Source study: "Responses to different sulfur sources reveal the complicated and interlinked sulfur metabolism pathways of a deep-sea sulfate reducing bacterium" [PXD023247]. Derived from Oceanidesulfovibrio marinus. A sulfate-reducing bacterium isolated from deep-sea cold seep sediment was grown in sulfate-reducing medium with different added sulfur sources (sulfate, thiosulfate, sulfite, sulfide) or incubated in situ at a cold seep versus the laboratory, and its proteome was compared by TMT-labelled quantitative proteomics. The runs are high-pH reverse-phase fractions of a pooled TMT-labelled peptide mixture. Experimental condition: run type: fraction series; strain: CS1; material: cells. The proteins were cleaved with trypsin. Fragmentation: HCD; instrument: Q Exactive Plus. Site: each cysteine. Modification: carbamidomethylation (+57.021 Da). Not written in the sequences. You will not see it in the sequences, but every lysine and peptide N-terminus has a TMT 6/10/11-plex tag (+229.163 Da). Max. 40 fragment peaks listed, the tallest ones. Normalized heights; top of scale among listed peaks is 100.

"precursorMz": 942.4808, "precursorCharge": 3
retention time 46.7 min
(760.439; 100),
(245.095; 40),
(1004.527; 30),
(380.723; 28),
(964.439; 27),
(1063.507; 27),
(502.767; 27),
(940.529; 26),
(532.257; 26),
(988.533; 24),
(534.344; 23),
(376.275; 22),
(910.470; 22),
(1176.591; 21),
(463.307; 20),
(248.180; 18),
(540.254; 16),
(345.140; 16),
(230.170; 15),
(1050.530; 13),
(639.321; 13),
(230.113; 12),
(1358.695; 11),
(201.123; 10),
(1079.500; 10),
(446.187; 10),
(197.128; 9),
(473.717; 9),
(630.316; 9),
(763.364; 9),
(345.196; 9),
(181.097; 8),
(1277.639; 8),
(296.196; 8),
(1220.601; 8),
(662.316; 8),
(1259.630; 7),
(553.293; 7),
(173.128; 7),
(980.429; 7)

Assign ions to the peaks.
376.28: y1 | 463.31: y2 | 534.34: y3 | 760.44: y5 | 380.72: y5^2+ | 1004.53: y7 | 502.77: y7^2+ | 553.29: y8^2+ | 1220.60: y9 | 345.20: b1 | 662.32: b3 | 763.36: b4 | 964.44: b6 | 1063.51: b7 | 1176.59: b8 | 1277.64: b9 | 940.53: y7-64 | 1259.63: b9-18 | 1358.70: b10-18 | 173.13: internal TV-28 | 201.12: internal TV | 230.11: internal TQ | 245.10: internal PM[Oxidation] | 345.14: internal TQD | 446.19: internal TQDT | 230.17: whole tag

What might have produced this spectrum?
DWMTSNVITVTQDTPM[Oxidation]PEASK (confidence 0.99)